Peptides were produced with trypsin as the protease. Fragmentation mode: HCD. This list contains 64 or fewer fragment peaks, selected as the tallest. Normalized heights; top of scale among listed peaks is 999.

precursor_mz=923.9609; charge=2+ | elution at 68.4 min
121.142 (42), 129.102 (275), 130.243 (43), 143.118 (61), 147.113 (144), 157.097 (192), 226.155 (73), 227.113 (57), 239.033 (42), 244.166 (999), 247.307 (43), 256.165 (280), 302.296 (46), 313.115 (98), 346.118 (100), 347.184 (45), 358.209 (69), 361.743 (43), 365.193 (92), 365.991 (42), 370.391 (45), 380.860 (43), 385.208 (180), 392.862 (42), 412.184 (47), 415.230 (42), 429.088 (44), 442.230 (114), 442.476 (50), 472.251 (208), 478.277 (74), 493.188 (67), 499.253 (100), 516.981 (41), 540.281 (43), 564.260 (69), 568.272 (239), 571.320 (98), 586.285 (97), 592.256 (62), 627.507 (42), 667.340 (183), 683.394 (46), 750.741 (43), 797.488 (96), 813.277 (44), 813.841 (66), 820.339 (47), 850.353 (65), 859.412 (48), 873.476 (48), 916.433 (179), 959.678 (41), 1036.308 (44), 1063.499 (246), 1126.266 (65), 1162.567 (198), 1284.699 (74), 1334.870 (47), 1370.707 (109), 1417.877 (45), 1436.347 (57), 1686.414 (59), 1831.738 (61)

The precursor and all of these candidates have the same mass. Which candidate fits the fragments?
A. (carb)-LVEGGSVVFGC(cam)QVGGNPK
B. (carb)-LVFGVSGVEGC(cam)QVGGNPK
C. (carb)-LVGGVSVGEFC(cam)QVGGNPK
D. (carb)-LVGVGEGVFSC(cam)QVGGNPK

Final answer: A, (carb)-LVEGGSVVFGC(cam)QVGGNPK. The b and y ion matches total 16 for A, 10 for B, 10 for C and 9 for D.

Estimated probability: 0.99
Peak assignments:
ion	m/z
a1	129.102
y1	147.113
b1	157.097
y2-H2O	226.155
y2	244.166
b2	256.165
int. GC(cam)Q	346.118
y3	358.209
b3	385.208
y4	415.230
b4	442.230
y5	472.251
int. FGC(cam)Q	493.188
b5	499.253
b6-H2O	568.272
y6	571.320
b6	586.285
b7-H2O	667.340
y8	859.412
y9	916.433
y10	1063.499
y11	1162.567